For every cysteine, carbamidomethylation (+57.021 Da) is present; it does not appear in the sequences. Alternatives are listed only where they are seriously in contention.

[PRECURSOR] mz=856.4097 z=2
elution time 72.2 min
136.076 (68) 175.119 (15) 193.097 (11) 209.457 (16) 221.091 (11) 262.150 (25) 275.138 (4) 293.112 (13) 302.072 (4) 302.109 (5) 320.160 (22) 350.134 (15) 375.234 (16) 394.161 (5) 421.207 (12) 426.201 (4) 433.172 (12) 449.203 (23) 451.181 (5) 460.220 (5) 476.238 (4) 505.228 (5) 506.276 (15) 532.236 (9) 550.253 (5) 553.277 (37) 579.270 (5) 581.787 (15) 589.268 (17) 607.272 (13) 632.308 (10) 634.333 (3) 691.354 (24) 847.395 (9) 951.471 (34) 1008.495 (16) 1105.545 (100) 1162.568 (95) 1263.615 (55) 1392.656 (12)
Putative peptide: VGYETGPGPYGQMLSR
Reliability: confident, 99%
Alternative assignments: -
Mods: none
Formula: C75H114N20O24S
Calculated monoisotopic mass: 1710.8036 Da
Error: +0.8 ppm
Explained intensity: 89%
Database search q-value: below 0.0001
Source protein: Aldo/keto reductase (BSQ49_00980, A0A3Q8CL37)
Protein positions: 98-113
Observed mass: 1710.805 Da
Order taken from the database: V1-Y3, P9-Y10
Fragment matches:
1105.545	y10
1162.568	y11
136.076	immonium Y
1263.615	y12
553.277	y10(2+)
951.471	y8
262.150	y2
691.354	y6
449.203	b4
320.160	b3
1008.495	y9
375.234	y3
506.276	y4
581.787	y11(2+)
350.134	int(GYE)
175.119	y1
293.112	int(YE)
607.272	b6
421.207	a4
1392.656	y13
193.097	int(GY-CO)
221.091	int(GY)
632.308	y12(2+)
532.236	b5-H2O
394.161	int(YET)
451.181	int(GYET)
460.220	int(QMLS)
550.253	b5
476.238	y8(2+)
634.333	y5

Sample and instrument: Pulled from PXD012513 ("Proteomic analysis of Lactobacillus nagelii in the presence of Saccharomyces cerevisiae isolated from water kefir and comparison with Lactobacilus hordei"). Conditions of this sample: organism: Liquorilactobacillus hordei; strain: TMW 1.1822; material: whole culture cells; treatment: none (single culture); time: 10 hour; medium: water kefir medium. Cleaved with trypsin. Note that the data were acquired on Q Exactive HF with HCD fragmentation.